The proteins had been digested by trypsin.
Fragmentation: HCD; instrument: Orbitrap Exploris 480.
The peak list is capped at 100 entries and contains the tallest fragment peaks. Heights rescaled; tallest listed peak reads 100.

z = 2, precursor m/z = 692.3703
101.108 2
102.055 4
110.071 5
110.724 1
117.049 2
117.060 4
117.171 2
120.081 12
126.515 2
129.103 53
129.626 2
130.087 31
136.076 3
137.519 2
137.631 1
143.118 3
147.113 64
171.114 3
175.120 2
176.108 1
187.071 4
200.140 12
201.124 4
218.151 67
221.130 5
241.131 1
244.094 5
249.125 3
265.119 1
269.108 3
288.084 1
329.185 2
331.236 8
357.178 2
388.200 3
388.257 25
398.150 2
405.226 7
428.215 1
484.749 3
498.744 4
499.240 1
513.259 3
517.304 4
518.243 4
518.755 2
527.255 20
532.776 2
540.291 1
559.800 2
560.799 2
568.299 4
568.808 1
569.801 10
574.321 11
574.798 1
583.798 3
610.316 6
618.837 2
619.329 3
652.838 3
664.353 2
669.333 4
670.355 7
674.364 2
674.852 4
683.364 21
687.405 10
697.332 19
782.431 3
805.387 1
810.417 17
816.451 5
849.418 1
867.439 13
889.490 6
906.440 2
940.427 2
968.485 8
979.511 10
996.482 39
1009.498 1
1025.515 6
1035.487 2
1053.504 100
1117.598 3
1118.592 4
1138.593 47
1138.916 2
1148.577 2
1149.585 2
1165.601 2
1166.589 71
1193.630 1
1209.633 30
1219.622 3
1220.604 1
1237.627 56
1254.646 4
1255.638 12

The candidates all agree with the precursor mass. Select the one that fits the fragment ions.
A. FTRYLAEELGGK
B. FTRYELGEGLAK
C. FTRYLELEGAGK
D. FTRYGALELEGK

Choose B, FTRYELGEGLAK. Matching b and y ions: 8 for A, 22 for B, 10 for C and 8 for D.

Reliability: 99%
Peak assignments:
1053.504	b9
1166.589	b10
218.151	y2
147.113	y1
1237.627	b11
129.103	y1-18
1138.593	a10
996.482	b8
130.087	y1-17
1209.633	a11
388.257	y4
683.364	parent-18^2+
527.255	b9^2+
697.332	b5
810.417	b6
867.439	b7
120.081	imm F
200.140	y2-18
574.321	y6
979.511	y9
687.405	y7
331.236	y3
968.485	a8
405.226	b3
610.316	b11-18^2+
1025.515	a9
244.094	internal-GEG
816.451	y8
221.130	a2
498.744	b8^2+
201.124	y2-17
102.055	imm E
1118.592	y10-17
187.071	internal-GE
669.333	a5
517.304	y5
136.076	imm Y
143.118	internal-LG-28
171.114	internal-LG
249.125	b2
1117.598	y10-18
1219.622	b11-18
583.798	b10^2+
388.200	b3-17
101.108	imm K
559.800	y10-17^2+
1035.487	b9-18
618.837	y11^2+
357.178	internal-LGEG
1149.585	b10-18 13C
1148.577	b10-18
1220.604	b11-17
574.798	b10-18^2+